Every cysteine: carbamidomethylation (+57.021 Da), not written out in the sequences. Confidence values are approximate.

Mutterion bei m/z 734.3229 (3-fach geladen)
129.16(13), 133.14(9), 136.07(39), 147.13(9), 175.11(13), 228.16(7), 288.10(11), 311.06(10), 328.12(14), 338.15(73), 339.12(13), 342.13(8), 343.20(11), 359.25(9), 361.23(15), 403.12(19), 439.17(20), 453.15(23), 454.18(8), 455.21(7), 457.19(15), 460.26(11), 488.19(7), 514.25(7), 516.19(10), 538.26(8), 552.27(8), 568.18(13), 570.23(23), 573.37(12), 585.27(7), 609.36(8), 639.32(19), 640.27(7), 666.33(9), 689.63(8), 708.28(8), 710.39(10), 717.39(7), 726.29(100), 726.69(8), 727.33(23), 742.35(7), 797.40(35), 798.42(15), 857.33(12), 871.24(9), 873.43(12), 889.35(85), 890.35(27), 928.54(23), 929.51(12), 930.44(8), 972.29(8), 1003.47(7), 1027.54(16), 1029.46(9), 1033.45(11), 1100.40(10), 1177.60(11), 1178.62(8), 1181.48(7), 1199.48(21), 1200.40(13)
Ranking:
1) VKDPDELN(deam)GDDIYSADDYR, 0.85
Mods: deamidation on N8 | Intensity explained: 55% | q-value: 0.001 | Protein match: Glycine cleavage system H protein (gcvH, Q10UY0) | Taxon: Trichodesmium erythraeum
Peak assignments:
129.16(13) ?, 133.14(9) ?, 136.07(39) immonium Y, 147.13(9) ?, 175.11(13) y1, 228.16(7) b2, 288.10(11) ?, 311.06(10) ?, 328.12(14) ?, 338.15(73) y2, 339.12(13) ?, 342.13(8) ?, 343.20(11) b3, 359.25(9) ?, 361.23(15) ?, 403.12(19) ?, 439.17(20) ?, 453.15(23) y3, 454.18(8) y3 13C, 455.21(7) ?, 457.19(15) b8²⁺, 460.26(11) ?, 488.19(7) ?, 514.25(7) ?, 516.19(10) ?, 538.26(8) b5-NH3, 552.27(8) ?, 568.18(13) y4, 570.23(23) ?, 573.37(12) ?, 585.27(7) ?, 609.36(8) ?, 639.32(19) y5, 640.27(7) y5 13C, 666.33(9) b6-H2O, 689.63(8) ?, 708.28(8) y6-H2O, 710.39(10) ?, 717.39(7) ?, 726.29(100) y6, 726.69(8) ?, 727.33(23) ?, 742.35(7) ?, 797.40(35) b7, 798.42(15) b7 13C, 857.33(12) ?, 871.24(9) ?, 873.43(12) ?, 889.35(85) y7, 890.35(27) y7 13C, 928.54(23) ?, 929.51(12) ?, 930.44(8) ?, 972.29(8) ?, 1003.47(7) ?, 1027.54(16) ?, 1029.46(9) ?, 1033.45(11) ?, 1100.40(10) y9-NH3, 1177.60(11) ?, 1178.62(8) ?, 1181.48(7) b11-H2O, 1199.48(21) b11, 1200.40(13) b11 13C

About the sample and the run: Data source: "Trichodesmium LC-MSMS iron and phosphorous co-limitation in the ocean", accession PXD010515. The sample was sourced from Trichodesmium erythraeum IMS101. Sample details: strain: IMS101. Proteolysis was carried out with trypsin. Mass spectrometer: Orbitrap Fusion. Low-resolution MS/MS; allow 0.5 m/z on fragment masses.